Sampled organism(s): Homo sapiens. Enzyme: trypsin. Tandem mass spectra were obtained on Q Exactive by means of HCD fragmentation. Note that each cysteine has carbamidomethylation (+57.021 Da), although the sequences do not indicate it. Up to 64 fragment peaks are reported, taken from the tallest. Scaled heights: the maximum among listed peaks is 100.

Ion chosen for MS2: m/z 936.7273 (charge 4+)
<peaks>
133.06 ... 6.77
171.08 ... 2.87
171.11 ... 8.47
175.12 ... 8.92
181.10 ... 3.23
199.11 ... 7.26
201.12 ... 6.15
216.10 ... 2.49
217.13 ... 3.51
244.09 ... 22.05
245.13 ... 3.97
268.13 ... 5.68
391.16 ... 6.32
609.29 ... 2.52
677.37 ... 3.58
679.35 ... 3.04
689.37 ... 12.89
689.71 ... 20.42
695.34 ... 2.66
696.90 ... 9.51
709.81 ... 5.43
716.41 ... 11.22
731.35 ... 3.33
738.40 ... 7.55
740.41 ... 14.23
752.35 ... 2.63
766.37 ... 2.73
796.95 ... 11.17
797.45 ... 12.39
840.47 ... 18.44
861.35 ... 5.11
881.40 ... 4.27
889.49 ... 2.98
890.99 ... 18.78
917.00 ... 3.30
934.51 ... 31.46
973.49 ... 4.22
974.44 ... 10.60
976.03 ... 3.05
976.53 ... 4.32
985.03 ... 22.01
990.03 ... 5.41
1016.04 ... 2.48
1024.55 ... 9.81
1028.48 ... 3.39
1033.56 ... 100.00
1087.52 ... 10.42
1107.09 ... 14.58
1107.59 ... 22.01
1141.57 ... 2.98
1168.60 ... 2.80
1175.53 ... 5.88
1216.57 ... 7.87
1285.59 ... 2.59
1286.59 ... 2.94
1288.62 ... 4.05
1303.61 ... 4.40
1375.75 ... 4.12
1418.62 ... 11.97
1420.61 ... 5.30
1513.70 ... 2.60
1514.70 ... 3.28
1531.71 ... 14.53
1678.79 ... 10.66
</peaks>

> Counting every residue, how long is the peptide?
32 amino acid residues.

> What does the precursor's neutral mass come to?
Applying (m/z − 1.00728) × 4 yields 3742.880 Da.

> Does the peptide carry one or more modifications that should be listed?
Negative.

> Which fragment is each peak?
175.12 is y1 | 716.41 is y6 | 696.90 is y11++ | 740.41 is y12++ | 796.95 is y13++ | 840.47 is y14++ | 890.99 is y15++ | 934.51 is y16++ | 985.03 is y17++ | 1033.56 is y18++ | 689.37 is y18+++ | 1107.09 is y19++ | 738.40 is y19+++ | 244.09 is b2 | 391.16 is b3 | 861.35 is b7 | 974.44 is b8 | 1087.52 is b9 | 1216.57 is b10 | 1418.62 is b12 | 709.81 is b12++ | 1531.71 is b13 | 1678.79 is b14 | 1375.75 is y11-NH3 | 976.03 is y17-H2O++ | 976.53 is y17-NH3++ | 1024.55 is y18-H2O++ | 1285.59 is b11-H2O | 1513.70 is b13-H2O | 216.10 is a2 | 171.11 is internal-PT-CO | 181.10 is internal-PT-H2O | 199.11 is internal-PT | 201.12 is internal-SL | 217.13 is internal-FP-CO | 245.13 is internal-FP | 689.71 is y18+++ M+1 | 797.45 is y13++ M+1 | 1107.59 is y19++ M+1 | 1286.59 is b11-H2O M+1 | 1514.70 is b13-H2O M+1

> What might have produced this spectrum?
DQFFGEHLLESDLFPTSTSLSPFYLRPPSFLR
Probability: 99%

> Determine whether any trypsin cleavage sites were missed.
None were missed.